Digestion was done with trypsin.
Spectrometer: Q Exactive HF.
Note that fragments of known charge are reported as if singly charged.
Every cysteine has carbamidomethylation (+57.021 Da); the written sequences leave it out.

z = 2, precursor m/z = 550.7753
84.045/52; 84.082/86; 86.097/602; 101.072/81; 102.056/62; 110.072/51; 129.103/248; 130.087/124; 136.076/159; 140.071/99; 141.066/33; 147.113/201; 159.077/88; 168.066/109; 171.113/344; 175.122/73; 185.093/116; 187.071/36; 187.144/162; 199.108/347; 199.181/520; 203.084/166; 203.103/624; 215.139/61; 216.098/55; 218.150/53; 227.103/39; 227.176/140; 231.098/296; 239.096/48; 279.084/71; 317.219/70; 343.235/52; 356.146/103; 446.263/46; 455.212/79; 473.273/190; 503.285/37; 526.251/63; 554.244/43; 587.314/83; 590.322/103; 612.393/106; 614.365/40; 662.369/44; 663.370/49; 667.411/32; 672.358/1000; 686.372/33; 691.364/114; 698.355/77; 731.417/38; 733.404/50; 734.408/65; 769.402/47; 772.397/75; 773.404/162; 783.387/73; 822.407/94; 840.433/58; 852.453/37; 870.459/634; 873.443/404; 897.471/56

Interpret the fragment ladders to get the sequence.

Precursor: m/z 550.7753; charge: 2+; neutral mass: 1099.536 Da.

Reading from the C-terminal end, the y series starts at water plus a proton (19.018):
y1 147.113: +128.095 = K
y2 218.150: +71.037 = A
y3 317.219: +99.069 = V
y4 446.263: +129.044 = E
y6 672.358: +226.095 = perhaps E + P (order unknown)
y7 773.404: +101.046 = T
y8 870.459: +97.055 = P
Taking the last y ion from MH+ leaves 230.08 = perhaps E + T (order unknown)

b ions, from the N-terminus, starting at a proton (1.007):
b2 231.098: +230.091 = perhaps E + T, or M + V (order unknown)
b? 526.251: +295.153 = residues not identified by this step

Across the two ladders, b 526.251 to the complement of y 672.358: 97.06 = P
Across the two ladders, b 526.251 to the complement of y 446.263: 129.04 = E

These singly charged ions give only part of the sequence: [230.091 Da]PTPEEVAK.

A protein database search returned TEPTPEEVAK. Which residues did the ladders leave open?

TE accounts for the 230.091 gap (calc. 230.090).
Total: 1099.540 Da calculated, 1099.536 Da from the precursor.

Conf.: near certain, 99%
Fragment matches:
84.045 Imm-E-H2O
84.082 Imm-K-NH3
102.056 Imm-E
129.103 y1-H2O
130.087 y1-NH3
147.113 y1
203.103 a2
218.150 y2
231.098 b2
317.219 y3
356.146 PEE internal
446.263 y4
455.212 PEEV internal
526.251 b5
554.244 PTPEE internal
672.358 y6
773.404 y7
852.453 y8-H2O
870.459 y8